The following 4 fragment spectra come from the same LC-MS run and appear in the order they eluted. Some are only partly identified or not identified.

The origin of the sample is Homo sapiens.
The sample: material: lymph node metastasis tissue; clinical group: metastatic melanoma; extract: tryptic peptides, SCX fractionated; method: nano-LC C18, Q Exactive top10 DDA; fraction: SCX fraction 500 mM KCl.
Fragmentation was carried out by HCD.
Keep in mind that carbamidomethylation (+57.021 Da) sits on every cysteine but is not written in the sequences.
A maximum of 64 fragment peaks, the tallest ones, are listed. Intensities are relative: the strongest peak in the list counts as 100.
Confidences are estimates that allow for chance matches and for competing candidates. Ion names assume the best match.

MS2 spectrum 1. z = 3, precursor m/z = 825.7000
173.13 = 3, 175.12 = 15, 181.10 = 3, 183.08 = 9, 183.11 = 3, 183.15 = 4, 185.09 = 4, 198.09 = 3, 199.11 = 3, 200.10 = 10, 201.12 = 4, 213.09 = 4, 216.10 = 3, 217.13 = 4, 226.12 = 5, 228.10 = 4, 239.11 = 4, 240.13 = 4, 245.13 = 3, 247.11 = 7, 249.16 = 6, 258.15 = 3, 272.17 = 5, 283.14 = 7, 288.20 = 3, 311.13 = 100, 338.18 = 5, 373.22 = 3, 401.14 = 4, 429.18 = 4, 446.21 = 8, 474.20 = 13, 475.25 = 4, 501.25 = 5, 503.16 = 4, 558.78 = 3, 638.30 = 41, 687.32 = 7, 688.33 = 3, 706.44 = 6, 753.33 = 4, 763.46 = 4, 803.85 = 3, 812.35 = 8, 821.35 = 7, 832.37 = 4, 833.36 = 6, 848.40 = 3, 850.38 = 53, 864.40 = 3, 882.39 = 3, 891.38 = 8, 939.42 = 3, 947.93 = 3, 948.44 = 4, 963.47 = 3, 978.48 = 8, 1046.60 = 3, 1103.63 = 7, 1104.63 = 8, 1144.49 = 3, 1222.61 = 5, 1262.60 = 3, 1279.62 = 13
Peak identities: y6+ at 850.38, y4+ at 638.30, y10+ at 1279.62, y7+ at 978.48, y13-H2O++ at 812.35, y13++ at 821.35, y6-NH3+ at 833.36, y3+ at 501.25, y2+ at 338.18, y9+ at 1222.61, y6-H2O+ at 832.37, y5+ at 753.33, y19-NH3++ at 1144.49, y10-NH3+ at 1262.60, int. PFK at 373.22
Sequence: (ac)-QAQYLGMSCDGPFKPDHYRY, 0.90
Share of listed intensity explained: 33%; Taxon: Homo sapiens

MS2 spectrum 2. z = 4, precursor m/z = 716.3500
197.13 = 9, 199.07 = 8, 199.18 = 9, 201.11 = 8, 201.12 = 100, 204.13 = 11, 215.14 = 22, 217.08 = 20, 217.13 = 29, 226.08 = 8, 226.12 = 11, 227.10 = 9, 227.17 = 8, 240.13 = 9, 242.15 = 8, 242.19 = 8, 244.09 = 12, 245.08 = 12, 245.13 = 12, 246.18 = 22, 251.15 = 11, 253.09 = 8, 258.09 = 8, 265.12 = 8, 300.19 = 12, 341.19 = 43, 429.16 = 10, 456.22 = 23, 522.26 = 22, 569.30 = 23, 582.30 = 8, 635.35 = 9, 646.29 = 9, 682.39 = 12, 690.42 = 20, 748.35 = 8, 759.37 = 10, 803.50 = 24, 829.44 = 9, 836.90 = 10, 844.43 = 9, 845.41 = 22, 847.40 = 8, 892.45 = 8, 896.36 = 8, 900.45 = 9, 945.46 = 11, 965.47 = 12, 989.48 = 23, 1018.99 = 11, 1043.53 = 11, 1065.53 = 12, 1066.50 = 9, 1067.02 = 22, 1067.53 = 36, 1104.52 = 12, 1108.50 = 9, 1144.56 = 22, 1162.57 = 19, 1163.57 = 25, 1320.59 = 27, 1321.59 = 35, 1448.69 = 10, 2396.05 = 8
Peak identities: b2+ at 201.12, y3+ at 341.19, y19++ at 1067.53, b24-NH3++ at 1321.59, int. PF-CO at 217.13, y11+ at 1320.59, y8+ at 989.48, y5+ at 569.30, y4+ at 456.22, y15++ at 845.41, int. SE at 217.08, y6+ at 682.39, int. EN at 244.09, int. DE at 245.08, y9+ at 1104.52, b3+ at 300.19, int. PF at 245.13, y2+ at 204.13, y18++ at 1018.99, y17++ at 945.46, y12+ at 1448.69, y15-NH3++ at 836.90, int. IL-CO at 199.18, int. GAL at 242.15, int. DH at 253.09, int. IL at 227.17, int. SE-H2O at 199.07, int. LK at 242.19, int. EN-H2O at 226.08
Sequence: SLVADENPFAQ(deam)GALKSEDCFILDHGK, 0.55; or SLVADENPFAQGALKSEDCFILDHGK isolated at M+1, 0.35; or SLVADEN(deam)PFAQGALKSEDCFILDHGK, 0.05
Taxon: Homo sapiens

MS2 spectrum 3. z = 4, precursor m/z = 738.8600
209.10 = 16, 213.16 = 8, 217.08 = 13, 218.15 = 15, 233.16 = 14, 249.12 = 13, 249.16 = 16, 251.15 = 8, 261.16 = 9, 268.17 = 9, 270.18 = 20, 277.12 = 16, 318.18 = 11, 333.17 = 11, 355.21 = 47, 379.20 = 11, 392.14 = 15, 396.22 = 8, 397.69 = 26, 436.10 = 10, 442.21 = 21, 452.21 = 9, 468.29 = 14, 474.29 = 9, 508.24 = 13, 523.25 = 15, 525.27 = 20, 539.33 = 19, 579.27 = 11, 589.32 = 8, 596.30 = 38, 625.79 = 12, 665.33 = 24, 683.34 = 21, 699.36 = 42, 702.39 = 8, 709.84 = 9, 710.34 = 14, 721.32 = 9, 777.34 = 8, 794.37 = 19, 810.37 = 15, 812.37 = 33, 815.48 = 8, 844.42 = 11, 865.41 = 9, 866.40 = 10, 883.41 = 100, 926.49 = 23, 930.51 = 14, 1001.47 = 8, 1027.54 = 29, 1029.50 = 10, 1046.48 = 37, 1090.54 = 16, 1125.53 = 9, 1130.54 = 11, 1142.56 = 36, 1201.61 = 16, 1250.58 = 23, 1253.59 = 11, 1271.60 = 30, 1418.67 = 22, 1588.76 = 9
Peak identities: y3+ at 355.21, y6+ at 699.36, y10+ at 1142.56, y11+ at 1271.60, y9+ at 1027.54, y8+ at 926.49, y12+ at 1418.67, int. LVG at 270.18, y5+ at 539.33, y2+ at 218.15, int. FED at 392.14, y12++ 13C at 710.34, y4+ at 468.29, y11-H2O+ at 1253.59, int. GLF at 318.18, y15++ at 844.42, y10-NH3+ at 1125.53, y14+ at 1588.76, y12++ at 709.84
Sequence: (ac)-M(ox)ALQEASEAYLVGLFEDTNLCAIHAK, 0.90
Share of listed intensity explained: 34%; Taxon: Homo sapiens

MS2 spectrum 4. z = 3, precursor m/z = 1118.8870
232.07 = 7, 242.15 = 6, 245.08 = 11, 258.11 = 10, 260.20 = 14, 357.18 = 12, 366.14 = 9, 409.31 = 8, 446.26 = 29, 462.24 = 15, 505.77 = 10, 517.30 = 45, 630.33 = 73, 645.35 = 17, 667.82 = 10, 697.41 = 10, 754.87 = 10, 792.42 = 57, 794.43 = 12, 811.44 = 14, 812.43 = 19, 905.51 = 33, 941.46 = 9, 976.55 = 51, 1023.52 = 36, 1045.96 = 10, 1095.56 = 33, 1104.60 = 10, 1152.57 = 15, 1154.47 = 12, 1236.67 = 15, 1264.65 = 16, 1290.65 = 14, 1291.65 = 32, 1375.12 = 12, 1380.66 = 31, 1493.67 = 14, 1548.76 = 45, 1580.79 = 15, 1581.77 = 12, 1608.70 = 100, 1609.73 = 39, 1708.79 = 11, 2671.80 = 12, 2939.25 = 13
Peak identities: y7+ at 792.42, y9+ at 976.55, y14+ at 1548.76, y5+ at 517.30, b9+ at 1023.52, y8+ at 905.51, y4+ at 446.26, y6+ at 645.35, b12+ at 1264.65, a12+ at 1236.67, b7+ at 811.44, y12+ at 1290.65, y2+ at 260.20, int. QVE at 357.18, b7-NH3+ at 794.43, int. DE at 245.08, int. AGE at 258.11, b14++ at 754.87, y10+ at 1104.60, int. LQ at 242.15
Sequence: LLQANRDPDAGIDEAQVEQ(deam)DAQALFQAGELK, 0.50; or LLQANRDPDAGIDEAQVEQDAQALFQAGELK isolated at M+1, 0.20; or LLQANRDPDAGIDEAQ(deam)VEQDAQALFQAGELK, 0.15; or LLQANRDPDAGIDEAQVEQDAQ(deam)ALFQAGELK, 0.05
Taxon: Homo sapiens